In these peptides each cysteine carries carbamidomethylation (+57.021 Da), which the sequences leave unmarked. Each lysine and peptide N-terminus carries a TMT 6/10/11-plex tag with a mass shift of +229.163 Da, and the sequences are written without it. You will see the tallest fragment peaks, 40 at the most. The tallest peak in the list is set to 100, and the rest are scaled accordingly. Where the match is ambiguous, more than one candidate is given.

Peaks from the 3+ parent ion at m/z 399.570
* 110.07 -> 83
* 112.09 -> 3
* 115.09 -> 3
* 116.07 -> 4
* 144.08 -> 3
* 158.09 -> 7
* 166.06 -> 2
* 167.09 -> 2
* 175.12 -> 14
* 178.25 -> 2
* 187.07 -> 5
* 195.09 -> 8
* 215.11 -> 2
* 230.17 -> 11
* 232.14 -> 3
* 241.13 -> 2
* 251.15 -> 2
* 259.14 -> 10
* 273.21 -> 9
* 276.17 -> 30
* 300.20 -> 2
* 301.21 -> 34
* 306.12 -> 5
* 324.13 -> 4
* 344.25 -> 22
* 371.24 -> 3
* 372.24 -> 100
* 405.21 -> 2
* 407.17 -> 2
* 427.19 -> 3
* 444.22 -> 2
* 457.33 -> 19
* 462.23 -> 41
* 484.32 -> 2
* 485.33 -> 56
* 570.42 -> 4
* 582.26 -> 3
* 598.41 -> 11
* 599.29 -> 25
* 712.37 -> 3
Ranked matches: {"AALLHGETR": "99%"}
Mods: only the fixed ones | From protein: Ribonuclease P protein subunit p30 (RPP30, P78346) | Residues: 227-235 | Taxon: Homo sapiens | Measured neutral mass: 1195.688 Da | Order not fixed by the main ion series: none
Annotation: imm H at 110.07 | imm R-NH3 at 112.09 | y(1)-NH3 at 158.09 | internal HG-CO at 167.09 | y(1) at 175.12 | internal GE at 187.07 | internal HG at 195.09 | whole tag at 230.17 | internal LH at 251.15 | y(2)-NH3 at 259.14 | a(1) at 273.21 | y(2) at 276.17 | b(1) at 301.21 | internal HGE-H2O at 306.12 | internal HGE at 324.13 | a(2) at 344.25 | b(2) at 372.24 | y(3) at 405.21 | y(4)-H2O at 444.22 | a(3) at 457.33 | y(4) at 462.23 | b(3) at 485.33 | a(4) at 570.42 | y(5)-NH3 at 582.26 | b(4) at 598.41 | y(5) at 599.29 | y(6) at 712.37

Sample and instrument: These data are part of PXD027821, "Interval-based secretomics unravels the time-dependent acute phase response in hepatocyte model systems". Sampled organism(s): Homo sapiens. Conditions of this sample: material: secretome (cell culture supernatant). Protease used: trypsin. Acquisition was done on Q Exactive.